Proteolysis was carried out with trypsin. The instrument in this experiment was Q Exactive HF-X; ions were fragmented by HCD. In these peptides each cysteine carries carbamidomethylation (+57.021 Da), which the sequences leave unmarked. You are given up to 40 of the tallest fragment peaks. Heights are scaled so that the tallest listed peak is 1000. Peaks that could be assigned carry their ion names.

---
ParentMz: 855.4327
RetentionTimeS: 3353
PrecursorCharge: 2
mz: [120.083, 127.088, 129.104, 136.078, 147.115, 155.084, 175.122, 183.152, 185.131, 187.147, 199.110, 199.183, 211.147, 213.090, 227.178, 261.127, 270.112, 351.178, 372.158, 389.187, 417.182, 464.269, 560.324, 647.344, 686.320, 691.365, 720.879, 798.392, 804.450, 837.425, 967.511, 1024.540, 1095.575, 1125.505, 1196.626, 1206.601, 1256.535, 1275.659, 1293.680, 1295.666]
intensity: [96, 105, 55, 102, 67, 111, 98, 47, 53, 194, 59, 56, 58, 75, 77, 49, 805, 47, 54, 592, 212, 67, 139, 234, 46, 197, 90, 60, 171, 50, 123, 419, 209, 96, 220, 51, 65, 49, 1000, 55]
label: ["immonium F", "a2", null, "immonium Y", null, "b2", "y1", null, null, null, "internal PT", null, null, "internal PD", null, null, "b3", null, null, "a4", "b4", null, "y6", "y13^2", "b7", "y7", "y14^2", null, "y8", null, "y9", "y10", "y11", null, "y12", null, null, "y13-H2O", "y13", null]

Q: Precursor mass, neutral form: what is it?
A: 1708.851 Da, calculated as (m/z − 1.00728) × 2.

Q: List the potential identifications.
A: GPDFPTAGYIMGASGIR (prob. 0.99)

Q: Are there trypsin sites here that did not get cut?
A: No.